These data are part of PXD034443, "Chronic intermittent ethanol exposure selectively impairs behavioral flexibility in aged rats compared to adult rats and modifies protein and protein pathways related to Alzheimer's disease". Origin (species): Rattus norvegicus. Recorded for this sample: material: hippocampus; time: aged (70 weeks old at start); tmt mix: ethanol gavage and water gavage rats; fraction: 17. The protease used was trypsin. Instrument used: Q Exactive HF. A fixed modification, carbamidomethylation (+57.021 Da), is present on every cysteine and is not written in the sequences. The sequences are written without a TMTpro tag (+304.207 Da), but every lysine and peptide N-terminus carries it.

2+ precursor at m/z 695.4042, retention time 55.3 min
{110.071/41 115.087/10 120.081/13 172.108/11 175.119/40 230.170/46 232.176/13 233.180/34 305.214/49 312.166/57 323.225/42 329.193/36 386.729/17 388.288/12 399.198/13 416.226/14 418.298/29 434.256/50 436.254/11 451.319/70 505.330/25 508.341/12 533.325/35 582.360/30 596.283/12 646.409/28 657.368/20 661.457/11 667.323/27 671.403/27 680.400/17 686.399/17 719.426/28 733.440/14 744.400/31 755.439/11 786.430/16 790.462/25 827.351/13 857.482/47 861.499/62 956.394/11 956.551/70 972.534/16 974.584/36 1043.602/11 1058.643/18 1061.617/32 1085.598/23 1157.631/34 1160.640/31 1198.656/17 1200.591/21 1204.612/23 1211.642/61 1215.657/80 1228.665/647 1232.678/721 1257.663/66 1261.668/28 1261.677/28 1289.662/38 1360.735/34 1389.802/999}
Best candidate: EVLSGALSPGR
Assignment confidence: 0.99
Calculated monoisotopic mass: 1388.7948 Da
Precursor mass error: -0.7 ppm
Intensity explained: 41%
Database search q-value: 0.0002
Fragment annotation:
* 175.119 = y1
* 305.214 = cleaved tag
* 312.166 = y3-NH3
* 329.193 = y3
* 399.198 = y4-NH3
* 416.226 = y4
* 434.256 = b1
* 505.330 = a2
* 533.325 = b2
* 646.409 = b3
* 657.368 = y7
* 686.399 = p-H2O++
* 733.440 = b4
* 744.400 = y8
* 790.462 = b5
* 857.482 = y9
* 861.499 = b6
* 956.551 = y10
* 974.584 = b7
* 1043.602 = b8-H2O
* 1061.617 = b8
* 1389.802 = p